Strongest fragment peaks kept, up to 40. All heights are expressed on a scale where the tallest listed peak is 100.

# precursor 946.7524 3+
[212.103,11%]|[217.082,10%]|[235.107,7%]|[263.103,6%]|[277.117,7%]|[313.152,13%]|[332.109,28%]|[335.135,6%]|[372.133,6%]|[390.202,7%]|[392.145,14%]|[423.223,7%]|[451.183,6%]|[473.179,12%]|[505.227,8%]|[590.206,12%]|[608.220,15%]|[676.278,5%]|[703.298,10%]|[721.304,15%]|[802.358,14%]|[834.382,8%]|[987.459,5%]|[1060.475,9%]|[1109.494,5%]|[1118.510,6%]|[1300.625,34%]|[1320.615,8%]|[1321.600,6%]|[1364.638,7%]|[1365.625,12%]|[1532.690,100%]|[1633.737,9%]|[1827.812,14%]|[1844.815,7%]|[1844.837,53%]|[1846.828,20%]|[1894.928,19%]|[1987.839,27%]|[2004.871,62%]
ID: SEDFELIC[Carbamidomethyl]PNTPDTTMK[Carbamidomethyl]YTDFEK 60%; else SEDFELIC[Carbamidomethyl]PNTPDTTM[Carbamidomethyl]KYTDFEK 15%; else another sequence or form 25%
Observed mass: 2837.235 Da
Annotated peaks, taking the likeliest candidate:
  212.103 PN internal
  217.082 b2
  235.107 DF-CO internal
  263.103 DF internal
  277.117 FE internal
  313.152 PNT internal
  332.109 b3
  372.133 C[Carbamidomethyl]PN internal
  390.202 FEL internal
  392.145 EDF internal
  423.223 y3
  473.179 C[Carbamidomethyl]PNT internal
  505.227 DFEL internal
  590.206 b5-H2O
  608.220 b5
  703.298 b6-H2O
  721.304 b6
  802.358 y6
  834.382 b7
  1118.510 y8
  1320.615 y10
  1532.690 y12
  1633.737 y13
  1827.812 y15-NH3
  1844.837 y15
  1987.839 y16-NH3
  2004.871 y16

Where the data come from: The sample was obtained from Danio rerio. The sample: material: regenerating mandible tissue. Proteolysis: trypsin. MS instrument: Q Exactive HF. Note that fragments of known charge are reported as if singly charged.